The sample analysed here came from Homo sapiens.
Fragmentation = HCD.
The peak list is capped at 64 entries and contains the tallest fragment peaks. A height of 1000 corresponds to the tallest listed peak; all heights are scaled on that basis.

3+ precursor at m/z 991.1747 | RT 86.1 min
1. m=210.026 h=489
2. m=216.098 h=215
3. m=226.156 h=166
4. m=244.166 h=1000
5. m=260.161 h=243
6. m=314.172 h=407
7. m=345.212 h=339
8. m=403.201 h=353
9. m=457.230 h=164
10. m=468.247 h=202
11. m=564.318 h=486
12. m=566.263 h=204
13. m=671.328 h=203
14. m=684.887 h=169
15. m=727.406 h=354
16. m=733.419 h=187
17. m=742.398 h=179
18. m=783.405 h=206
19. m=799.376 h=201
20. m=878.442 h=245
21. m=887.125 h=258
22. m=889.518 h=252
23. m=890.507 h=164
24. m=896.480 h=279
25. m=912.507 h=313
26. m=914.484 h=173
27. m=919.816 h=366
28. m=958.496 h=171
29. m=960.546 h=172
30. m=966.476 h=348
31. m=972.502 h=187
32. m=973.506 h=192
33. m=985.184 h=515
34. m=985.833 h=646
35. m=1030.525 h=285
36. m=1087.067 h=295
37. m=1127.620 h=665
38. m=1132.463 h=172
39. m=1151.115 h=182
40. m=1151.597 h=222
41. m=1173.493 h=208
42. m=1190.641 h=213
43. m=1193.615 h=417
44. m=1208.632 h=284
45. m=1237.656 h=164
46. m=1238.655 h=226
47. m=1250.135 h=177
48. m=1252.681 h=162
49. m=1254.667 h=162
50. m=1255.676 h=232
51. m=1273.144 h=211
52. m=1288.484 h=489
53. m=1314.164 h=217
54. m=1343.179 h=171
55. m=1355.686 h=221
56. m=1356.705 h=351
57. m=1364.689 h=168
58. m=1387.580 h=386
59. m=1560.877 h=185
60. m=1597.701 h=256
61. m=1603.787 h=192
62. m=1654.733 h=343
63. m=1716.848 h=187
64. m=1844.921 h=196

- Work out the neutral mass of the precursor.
  Neutral mass = 3 × (m/z − 1.00728) = 2970.502 Da.

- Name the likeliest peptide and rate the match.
  VDVLEDKLKGEMMDLQHGSLFLQTPK
Confidence: 90%

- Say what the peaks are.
  226.156 [y2-H2O], 244.166 [y2], 314.172 [b3], 345.212 [y3], 457.230 [int DVLE], 564.318 [y10++], 671.328 [b6], 684.887 [y12++], 733.419 [y6], 742.398 [y13++], 912.507 [b8], 919.816 [y24+++], 966.476 [y17++], 985.184 [precursor-H2O+++], 1030.525 [y18++], 1087.067 [y19++], 1127.620 [y10], 1151.115 [y20++], 1193.615 [b21++], 1208.632 [y21++], 1237.656 [y11-H2O], 1238.655 [y11-NH3], 1250.135 [b22++], 1255.676 [y11], 1273.144 [y22++], 1314.164 [b23++], 1355.686 [b24-H2O++], 1364.689 [b24++], 1603.787 [b14], 1716.848 [b15], 1844.921 [b16]